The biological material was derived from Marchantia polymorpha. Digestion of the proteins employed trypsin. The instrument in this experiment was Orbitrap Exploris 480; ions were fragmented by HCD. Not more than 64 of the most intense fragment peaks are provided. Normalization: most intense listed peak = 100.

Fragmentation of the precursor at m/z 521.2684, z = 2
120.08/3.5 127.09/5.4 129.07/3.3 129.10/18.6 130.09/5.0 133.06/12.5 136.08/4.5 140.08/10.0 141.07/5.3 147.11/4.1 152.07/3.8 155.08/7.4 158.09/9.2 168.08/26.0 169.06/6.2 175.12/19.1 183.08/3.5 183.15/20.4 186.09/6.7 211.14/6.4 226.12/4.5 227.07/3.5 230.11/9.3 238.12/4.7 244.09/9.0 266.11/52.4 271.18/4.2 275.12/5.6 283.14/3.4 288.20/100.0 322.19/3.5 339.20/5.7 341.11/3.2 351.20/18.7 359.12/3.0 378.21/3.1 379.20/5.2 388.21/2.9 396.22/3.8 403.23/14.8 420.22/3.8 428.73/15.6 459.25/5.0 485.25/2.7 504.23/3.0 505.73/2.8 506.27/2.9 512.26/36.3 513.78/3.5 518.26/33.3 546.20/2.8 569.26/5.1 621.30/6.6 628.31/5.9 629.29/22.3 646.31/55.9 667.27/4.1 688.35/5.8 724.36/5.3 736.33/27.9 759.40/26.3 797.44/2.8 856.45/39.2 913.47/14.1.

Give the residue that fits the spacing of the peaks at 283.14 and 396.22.
The spacing comes out at 113.08. That corresponds to leucine or isoleucine (L/I), residue mass 113.08.

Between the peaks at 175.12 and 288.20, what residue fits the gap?
Measured gap 113.08 versus residue mass 113.08: a match to leucine or isoleucine (L/I).

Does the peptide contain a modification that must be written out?
No.

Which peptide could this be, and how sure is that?
QGPLQDDLR
Reliability: 99%

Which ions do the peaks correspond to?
{"internal-GP-CO": 127.09, "internal-GP": 155.08, "a2": 158.09, "b2-H2O": 168.08, "b2-NH3": 169.06, "y1": 175.12, "internal-PL-CO": 183.15, "b2": 186.09, "internal-PL": 211.14, "internal-QD": 244.09, "b3-NH3": 266.11, "y2-NH3": 271.18, "b3": 283.14, "y2": 288.20, "internal-PLQ": 339.20, "internal-QDD": 359.12, "b4-H2O": 378.21, "b4-NH3": 379.20, "b4": 396.22, "y3": 403.23, "y7-NH3²⁺": 420.22, "y7²⁺": 428.73, "b5-H2O": 506.27, "precursor-H2O²⁺": 512.26, "y4": 518.26, "internal-PLQDD": 569.26, "b6-H2O": 621.30, "y5-H2O": 628.31, "y5-NH3": 629.29, "y5": 646.31, "b7-H2O": 736.33, "y6": 759.40, "y7": 856.45, "y8": 913.47}

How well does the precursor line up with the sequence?
The calculated m/z is 521.2698, so the error is -2.7 ppm.